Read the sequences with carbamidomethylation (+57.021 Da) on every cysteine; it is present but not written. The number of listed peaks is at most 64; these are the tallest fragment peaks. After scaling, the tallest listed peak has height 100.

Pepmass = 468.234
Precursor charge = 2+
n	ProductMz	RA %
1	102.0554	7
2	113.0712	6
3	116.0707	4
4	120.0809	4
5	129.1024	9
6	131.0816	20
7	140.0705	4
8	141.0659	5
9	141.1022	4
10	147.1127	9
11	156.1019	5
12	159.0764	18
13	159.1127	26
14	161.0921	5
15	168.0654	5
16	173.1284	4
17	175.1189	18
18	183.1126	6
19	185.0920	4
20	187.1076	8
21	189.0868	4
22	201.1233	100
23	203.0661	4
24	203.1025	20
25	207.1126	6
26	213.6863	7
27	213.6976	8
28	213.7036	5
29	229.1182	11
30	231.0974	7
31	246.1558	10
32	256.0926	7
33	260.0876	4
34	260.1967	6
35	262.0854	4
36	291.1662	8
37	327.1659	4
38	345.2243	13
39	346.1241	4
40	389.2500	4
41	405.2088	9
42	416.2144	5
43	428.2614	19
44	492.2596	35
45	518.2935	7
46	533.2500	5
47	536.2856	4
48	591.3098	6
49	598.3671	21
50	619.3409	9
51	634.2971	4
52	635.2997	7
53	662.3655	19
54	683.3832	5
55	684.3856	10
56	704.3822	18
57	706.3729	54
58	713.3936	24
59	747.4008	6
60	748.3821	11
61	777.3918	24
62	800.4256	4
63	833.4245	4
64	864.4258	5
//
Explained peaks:
y(1)	175.1189
y(2)	246.1558
y(3)	345.2243
y(4)	492.2596
y(6)	662.3655
y(7)	777.3918
y(8)	864.4258
b(2)	159.0764
y(4)-64	428.2614
y(6)-64	598.3671
y(7)-64	713.3936
y(8)-64	800.4256
b(2)-18	141.0659
b(3)-18	256.0926
a(2)	131.0816
int SDG	260.0876
Rank 1: ASDGIM[Oxidation]VAR (confidence 0.99)
Modifications: oxidation on M6; Calculated monoisotopic mass: 934.4542 Da; Explained intensity: 34%; Cleavages seen: 7 of 8; Neutral mass: 934.453 Da

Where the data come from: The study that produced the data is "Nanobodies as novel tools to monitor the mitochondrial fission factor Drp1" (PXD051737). The sample originates from Homo sapiens. Experimental condition: strain: U2OS; material: cell lysate pull-down (bound fraction); extract: nanotrap immunoprecipitation. Cleavage enzyme: trypsin. Spectra were acquired on Q Exactive HF. Fragments with a clear isotope pattern were recalculated as singly charged ions.